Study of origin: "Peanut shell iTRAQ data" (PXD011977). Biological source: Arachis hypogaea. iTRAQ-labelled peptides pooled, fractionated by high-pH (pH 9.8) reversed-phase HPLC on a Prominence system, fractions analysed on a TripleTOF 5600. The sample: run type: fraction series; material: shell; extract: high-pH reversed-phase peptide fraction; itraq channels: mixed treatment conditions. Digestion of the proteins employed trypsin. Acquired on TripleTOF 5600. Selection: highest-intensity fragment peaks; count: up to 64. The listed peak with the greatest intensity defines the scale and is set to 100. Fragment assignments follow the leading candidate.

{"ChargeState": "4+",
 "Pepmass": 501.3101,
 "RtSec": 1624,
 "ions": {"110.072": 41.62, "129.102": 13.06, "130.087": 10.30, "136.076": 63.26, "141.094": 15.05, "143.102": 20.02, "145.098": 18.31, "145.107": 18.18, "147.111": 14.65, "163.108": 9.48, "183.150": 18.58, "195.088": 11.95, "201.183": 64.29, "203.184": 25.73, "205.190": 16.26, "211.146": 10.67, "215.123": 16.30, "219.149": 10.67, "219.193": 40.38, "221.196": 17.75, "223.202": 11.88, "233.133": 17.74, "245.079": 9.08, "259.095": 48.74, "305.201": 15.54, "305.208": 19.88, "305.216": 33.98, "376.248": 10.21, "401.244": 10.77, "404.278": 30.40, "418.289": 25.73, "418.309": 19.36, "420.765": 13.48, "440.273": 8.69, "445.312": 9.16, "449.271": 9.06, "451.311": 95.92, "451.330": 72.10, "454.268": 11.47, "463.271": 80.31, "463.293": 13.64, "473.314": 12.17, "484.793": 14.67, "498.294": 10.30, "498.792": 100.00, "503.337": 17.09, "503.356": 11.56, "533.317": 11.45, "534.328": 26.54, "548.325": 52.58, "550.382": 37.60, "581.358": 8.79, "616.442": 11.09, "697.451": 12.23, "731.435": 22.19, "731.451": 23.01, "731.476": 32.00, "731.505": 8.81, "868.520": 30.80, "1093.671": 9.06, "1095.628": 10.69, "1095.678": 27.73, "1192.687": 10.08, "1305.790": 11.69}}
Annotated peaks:
451.311	y1 +K(+304.21)
550.382	y2 +V
697.451	y3 +F
404.278	b1 +(+304.21)-V
503.356	b2 +V
616.442	b3 +I
731.451	b4 +D
868.520	b5 +H
463.271	b6++ +G
498.792	b7++ +A
1095.628	b8 +V
548.325	b8++
1192.687	b9 +P
1305.790	b10 +I
454.268	b6-H2O++
110.072	imm H
ID: (+304.21)-VVIDHGAVPIFVK(+304.21)
P(correct): 0.99
Chemical formula: C81[13C]14H156N22[15N]2O22
Theoretical neutral mass: 2001.2236 Da
Mass error: -6.2 ppm
Measured neutral mass: 2001.211 Da
Order not fixed by the main ion series: none